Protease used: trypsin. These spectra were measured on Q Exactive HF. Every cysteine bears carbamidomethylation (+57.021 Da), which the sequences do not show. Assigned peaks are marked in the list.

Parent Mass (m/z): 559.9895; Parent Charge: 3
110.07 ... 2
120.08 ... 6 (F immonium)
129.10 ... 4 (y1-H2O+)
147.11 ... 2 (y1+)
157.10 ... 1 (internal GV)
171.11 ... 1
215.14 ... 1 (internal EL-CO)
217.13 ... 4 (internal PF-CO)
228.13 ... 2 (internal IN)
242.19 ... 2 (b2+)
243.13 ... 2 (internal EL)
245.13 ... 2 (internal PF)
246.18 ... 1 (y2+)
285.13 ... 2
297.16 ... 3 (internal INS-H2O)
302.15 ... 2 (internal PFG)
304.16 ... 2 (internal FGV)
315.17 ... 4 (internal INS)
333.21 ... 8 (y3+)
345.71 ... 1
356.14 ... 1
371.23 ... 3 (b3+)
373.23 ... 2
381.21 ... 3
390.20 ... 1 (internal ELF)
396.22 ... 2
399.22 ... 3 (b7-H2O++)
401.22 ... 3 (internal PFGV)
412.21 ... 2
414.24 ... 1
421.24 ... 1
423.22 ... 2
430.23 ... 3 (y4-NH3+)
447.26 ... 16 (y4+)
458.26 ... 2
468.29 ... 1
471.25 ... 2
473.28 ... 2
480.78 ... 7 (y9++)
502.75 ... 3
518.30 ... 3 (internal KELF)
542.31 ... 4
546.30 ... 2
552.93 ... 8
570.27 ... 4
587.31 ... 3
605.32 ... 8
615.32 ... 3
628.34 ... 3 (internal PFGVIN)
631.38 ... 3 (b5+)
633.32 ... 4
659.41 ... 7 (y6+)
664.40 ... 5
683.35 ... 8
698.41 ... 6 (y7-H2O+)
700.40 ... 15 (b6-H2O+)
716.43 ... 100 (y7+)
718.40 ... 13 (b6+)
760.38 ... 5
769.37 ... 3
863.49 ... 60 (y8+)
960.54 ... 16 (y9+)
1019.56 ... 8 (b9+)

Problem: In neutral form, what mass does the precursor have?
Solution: Taking the proton mass 1.00728 off the m/z and then multiplying by 3 gives 1676.947 Da.

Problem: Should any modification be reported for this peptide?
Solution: Nope.

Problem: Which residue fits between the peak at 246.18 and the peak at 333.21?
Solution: A difference of 87.03 is observed; it matches serine (S), residue mass 87.03.

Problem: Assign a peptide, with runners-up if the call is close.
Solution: LKELFSPFGVINSVK
Chance of being right: 99%

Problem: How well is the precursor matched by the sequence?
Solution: The calculated m/z comes out at 559.9907, for an error of -2.1 ppm.